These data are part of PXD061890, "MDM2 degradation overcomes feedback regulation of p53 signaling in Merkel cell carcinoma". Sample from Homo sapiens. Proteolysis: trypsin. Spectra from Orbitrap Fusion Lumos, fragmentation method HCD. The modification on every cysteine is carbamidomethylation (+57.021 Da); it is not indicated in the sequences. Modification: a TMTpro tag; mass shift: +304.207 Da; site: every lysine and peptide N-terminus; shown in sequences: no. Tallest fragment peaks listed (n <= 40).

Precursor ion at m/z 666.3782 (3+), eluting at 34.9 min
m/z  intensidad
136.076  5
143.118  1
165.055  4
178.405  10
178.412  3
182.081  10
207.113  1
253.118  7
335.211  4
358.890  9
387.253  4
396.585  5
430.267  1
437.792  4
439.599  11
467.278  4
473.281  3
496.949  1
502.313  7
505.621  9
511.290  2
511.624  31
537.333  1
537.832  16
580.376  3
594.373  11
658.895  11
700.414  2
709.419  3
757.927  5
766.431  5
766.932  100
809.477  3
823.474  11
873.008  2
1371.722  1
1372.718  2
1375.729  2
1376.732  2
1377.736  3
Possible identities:
* KHEAIETDIVAY [99%]
Modified residues: only the fixed ones
Chemical formula: C78[13C]14H147N17[15N]4O27
Calculated mass: 1996.1126 Da
Share of listed intensity explained: 60%
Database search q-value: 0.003
Protein match: Spectrin beta chain, non-erythrocytic 2 (SPTBN2, O15020)
Position in protein: 466-477
Protein's organism: Homo sapiens
Residues the ladder does not order: K1-H2
What each peak is:
182.081	y1
253.118	y2
437.792	b2(2+)
502.313	b3(2+)
537.832	b4(2+)
594.373	b5(2+)
658.895	b6(2+)
709.419	b7(2+)
766.932	b8(2+)
823.474	b9(2+)
873.008	b10(2+)
700.414	b7-H2O(2+)
757.927	b8-H2O(2+)
136.076	Y immonium